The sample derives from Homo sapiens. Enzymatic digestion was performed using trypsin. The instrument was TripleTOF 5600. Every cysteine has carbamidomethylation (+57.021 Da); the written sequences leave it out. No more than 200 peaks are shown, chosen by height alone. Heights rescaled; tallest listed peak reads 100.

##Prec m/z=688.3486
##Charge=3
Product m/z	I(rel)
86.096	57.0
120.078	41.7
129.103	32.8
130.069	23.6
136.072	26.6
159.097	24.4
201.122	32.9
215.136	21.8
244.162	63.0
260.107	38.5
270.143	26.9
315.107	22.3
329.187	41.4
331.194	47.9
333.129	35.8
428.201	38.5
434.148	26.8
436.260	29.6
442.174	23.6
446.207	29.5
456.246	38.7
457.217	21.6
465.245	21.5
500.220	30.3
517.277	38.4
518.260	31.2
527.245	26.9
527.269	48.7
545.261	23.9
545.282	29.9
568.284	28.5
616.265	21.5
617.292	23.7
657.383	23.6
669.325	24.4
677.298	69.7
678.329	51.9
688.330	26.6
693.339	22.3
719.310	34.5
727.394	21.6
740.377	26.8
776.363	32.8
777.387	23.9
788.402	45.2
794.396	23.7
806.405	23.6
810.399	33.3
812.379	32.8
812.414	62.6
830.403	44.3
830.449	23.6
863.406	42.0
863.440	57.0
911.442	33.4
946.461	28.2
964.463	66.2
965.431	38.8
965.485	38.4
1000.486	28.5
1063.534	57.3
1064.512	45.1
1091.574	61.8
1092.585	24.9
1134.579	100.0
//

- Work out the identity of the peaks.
  86.096,imm(L/I)
129.103,y_1-H2O+
244.162,y_2+
260.107,b_2+
331.194,y_3+
434.148,int(CWS)
446.207,int(CATL)
456.246,int(PSTVA)
517.277,y_4+
527.269,b_5-H2O+
545.282,b_5+
677.298,y_5+
776.363,y_6+
830.403,b_8+
863.406,y_7+
946.461,y_8-H2O+
964.463,y_8+
1063.534,y_9+
1134.579,y_10+

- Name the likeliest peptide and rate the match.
  1. VCATLPSTVAVTSVCWSPK, probability 99%

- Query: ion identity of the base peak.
  At m/z 1134.579: y_10+, corresponding to the last 10 residues (AVTSVCWSPK), charge 1+.